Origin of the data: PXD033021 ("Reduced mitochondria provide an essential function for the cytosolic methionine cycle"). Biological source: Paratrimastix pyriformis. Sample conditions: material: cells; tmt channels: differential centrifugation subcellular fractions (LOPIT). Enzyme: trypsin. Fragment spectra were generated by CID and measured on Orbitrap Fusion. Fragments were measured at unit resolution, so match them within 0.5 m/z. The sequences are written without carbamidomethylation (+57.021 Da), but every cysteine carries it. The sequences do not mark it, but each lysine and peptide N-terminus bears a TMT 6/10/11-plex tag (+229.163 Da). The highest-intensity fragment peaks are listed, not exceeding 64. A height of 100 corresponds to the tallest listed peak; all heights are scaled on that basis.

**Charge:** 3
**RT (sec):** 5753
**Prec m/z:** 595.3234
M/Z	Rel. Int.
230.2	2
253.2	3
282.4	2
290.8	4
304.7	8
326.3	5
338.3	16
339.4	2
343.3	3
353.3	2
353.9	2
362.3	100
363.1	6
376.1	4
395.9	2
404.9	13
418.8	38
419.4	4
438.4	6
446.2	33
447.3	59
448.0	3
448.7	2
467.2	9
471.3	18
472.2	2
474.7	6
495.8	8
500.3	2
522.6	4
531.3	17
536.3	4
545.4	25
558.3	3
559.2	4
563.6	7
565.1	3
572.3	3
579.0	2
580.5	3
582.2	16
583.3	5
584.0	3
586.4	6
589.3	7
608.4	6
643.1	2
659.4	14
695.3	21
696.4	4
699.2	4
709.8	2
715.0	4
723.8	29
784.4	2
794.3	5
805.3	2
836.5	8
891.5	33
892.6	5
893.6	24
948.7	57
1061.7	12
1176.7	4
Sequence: IQHDLGPVLDEYR
Estimated probability: 0.99
Mods: only the fixed ones
Chemical formula: C77[13C]4H127N20[15N]O24
Mass error: +0.9 ppm
Share of listed intensity explained: 81%
Bond coverage: 11 of 12
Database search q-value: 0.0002
From protein: Root hair defective 3 GTP-binding protein (RHD3) (PAPYR_8144, A0ABQ8UCS2)
Fragment ions: 338.3 [y2], 467.2 [y3], 582.2 [y4], 695.3 [y5], 794.3 [y6], 891.5 [y7], 446.2 [y7++], 948.7 [y8], 1061.7 [y9], 531.3 [y9++], 1176.7 [y10], 343.3 [b1], 471.3 [b2], 608.4 [b3], 304.7 [b3++], 362.3 [b4++], 836.5 [b5], 418.8 [b5++], 893.6 [b6], 447.3 [b6++], 495.8 [b7++], 545.4 [b8++], 659.4 [b10++], 723.8 [b11++], 472.2 [b2 isotope], 583.3 [y4 isotope], 696.4 [y5 isotope], 892.6 [y7 isotope]